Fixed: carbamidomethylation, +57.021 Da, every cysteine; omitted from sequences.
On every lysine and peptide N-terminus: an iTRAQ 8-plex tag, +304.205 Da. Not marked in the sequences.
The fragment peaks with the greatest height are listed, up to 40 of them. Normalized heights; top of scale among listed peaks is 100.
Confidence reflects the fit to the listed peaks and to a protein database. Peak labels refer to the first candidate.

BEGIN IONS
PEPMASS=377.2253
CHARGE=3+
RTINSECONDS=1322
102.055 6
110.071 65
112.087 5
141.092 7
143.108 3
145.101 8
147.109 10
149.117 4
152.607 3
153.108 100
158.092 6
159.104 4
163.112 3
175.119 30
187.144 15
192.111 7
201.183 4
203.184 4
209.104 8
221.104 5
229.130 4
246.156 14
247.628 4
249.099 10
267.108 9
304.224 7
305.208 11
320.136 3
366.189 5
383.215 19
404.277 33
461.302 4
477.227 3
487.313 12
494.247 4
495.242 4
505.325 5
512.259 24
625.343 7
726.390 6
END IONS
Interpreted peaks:
175.119  y_1
246.156  y_2
383.215  y_3
192.111  y_3^2
512.259  y_4
625.343  y_5
726.390  y_6
404.277  b_1
505.325  b_2
158.092  y_1-NH3
229.130  y_2-NH3
366.189  y_3-NH3
494.247  y_4-H2O
247.628  y_4-H2O^2
209.104  int. HA
249.099  int. EH-H2O
267.108  int. EH
102.055  immonium E
110.071  immonium H
112.087  immonium R-NH3
Suggested sequence: VTIEHAR (confidence 99%)
PTMs: only the fixed ones
Chemical formula: C42[13C]7H84N15[15N]O14
Precursor mass error: -1.5 ppm
Bond coverage: 6 of 6
Measured neutral mass: 1128.654 Da
Order not fixed by the main ion series: none

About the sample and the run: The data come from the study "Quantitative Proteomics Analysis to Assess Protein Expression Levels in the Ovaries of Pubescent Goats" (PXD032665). The sample derives from Capra hircus. Recorded for this sample: strain: Anhui white goat; material: ovary; itraq mix: prepubertal and pubertal ovaries. enzyme=trypsin. Acquisition was done on Q Exactive HF.